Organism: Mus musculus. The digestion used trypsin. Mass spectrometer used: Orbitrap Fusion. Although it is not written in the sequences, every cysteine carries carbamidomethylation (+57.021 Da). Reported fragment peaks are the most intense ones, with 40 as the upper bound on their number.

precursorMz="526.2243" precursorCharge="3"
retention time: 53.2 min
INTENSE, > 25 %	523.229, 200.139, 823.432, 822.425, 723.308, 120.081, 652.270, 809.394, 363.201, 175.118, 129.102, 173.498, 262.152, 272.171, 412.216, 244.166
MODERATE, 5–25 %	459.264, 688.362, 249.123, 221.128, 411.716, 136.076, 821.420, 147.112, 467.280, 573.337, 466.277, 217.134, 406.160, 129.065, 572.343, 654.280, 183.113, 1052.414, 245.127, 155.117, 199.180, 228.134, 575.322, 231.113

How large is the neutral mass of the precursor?
Subtract 1.00728 from the m/z and multiply the result by 3: 1575.651 Da.

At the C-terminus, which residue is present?
Arginine [R].

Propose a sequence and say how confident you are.
1) FTFEEAEAECTSR	99%

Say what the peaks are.
175.118  y1
262.152  y2
363.201  y3
523.229  y4
652.270  y5
723.308  y6
1052.414  y9
249.123  b2
654.280  b5
245.127  y2-17
231.113  b2-18
221.128  a2
406.160  internal-FEE
120.081  imm F

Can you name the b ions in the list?
b2 and b5.

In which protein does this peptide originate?
Versican core protein (Vcan, Q62059), residues 261 to 273.